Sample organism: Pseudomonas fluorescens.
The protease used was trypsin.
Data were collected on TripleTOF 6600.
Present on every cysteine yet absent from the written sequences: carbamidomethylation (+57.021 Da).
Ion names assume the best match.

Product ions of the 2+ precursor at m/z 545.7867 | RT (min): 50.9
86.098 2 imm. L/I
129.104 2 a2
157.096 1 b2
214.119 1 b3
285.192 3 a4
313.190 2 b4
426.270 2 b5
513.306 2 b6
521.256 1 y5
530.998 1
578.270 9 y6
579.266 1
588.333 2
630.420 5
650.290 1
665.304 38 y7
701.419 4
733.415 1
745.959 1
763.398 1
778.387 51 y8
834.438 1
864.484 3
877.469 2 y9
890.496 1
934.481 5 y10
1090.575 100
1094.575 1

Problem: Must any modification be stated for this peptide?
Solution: No.

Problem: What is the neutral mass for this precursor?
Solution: The value is 1089.559 Da, the product of (m/z − 1.00728) and 2.

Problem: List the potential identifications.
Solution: GVGVLSGGGMTR (confidence 0.99)

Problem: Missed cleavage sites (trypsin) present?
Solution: None present.